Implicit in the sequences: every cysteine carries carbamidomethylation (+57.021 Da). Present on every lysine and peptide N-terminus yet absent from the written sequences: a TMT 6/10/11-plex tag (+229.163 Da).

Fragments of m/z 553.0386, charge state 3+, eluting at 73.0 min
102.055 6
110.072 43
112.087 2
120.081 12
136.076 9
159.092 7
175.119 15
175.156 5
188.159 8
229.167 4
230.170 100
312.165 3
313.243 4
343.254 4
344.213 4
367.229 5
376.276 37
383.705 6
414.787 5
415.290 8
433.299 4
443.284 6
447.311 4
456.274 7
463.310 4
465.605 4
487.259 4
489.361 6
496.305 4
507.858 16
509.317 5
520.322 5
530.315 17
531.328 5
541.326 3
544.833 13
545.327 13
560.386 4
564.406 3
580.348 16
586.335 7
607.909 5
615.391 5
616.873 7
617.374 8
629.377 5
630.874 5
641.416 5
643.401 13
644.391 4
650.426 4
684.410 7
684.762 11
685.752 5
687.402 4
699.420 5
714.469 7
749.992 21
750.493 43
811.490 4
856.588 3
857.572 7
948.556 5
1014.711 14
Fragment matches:
* 230.170 = cleaved tag
* 344.213 = b2
* 376.276 = y1
* 415.290 = a3
* 443.284 = b3
* 507.858 = y5++
* 530.315 = b4
* 564.406 = y6++
* 607.909 = y7++
* 641.416 = b9++
* 643.401 = b5
* 811.490 = b7
* 1014.711 = y5
First choice: GGVSLPALKK 98%
Modifications: only the fixed ones | Theoretical neutral mass: 1656.0907 Da | Share of listed intensity explained: 37% | Backbone bonds with an ion: 6 of 9 | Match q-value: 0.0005 | Stretches of unproven order: G1-G2, P6-A7, L8-K9

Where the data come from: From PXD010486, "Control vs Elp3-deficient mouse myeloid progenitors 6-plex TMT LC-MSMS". Organism of origin: Mus musculus. Sample details: material: bone marrow myeloid progenitor cells (Lineage- Sca1- Kit+); genotypes mixed: control (Elp3 floxed) and Elp3-deficient (Elp3 floxed vav-iCre), 3 each. Proteins were digested with trypsin. The mass spectrometer used for acquisition was Q Exactive.